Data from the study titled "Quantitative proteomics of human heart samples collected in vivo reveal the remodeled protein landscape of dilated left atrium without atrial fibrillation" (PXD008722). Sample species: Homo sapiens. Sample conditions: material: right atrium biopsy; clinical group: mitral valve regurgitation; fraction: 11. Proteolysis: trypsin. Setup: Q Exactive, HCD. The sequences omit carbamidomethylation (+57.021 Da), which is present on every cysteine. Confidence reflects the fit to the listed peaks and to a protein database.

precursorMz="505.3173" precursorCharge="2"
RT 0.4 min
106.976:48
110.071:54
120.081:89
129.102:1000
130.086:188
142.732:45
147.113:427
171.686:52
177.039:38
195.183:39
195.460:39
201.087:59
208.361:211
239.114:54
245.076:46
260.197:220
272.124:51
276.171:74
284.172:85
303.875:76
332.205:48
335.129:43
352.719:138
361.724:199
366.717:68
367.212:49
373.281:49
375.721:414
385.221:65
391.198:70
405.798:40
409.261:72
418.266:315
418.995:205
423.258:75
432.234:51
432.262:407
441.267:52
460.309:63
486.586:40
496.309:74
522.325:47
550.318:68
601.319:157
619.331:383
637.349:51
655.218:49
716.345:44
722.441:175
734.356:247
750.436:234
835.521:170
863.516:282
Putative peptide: RKQHSLLK - 90%
Mods: none
Chemical formula: C44H80N16O11
Calculated mass: 1008.6192 Da
Precursor mass error: +0.8 ppm
Cleavages seen: 4 of 7
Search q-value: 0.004
Organism: Homo sapiens
Residues the ladder does not order: R1-H4
Annotation:
m/z 110.071: H immonium
m/z 129.102: y1-H2O
m/z 130.086: y1-NH3
m/z 147.113: y1
m/z 260.197: y2
m/z 366.717: b6-H2O++
m/z 367.212: b6-NH3++
m/z 373.281: y3
m/z 375.721: b6++
m/z 418.266: y7-H2O++
m/z 423.258: b7-H2O++
m/z 432.262: b7++
m/z 460.309: y4
m/z 496.309: precursor-H2O++
m/z 522.325: a4
m/z 550.318: b4
m/z 637.349: b5
m/z 722.441: a6
m/z 750.436: b6
m/z 835.521: y7-H2O
m/z 863.516: b7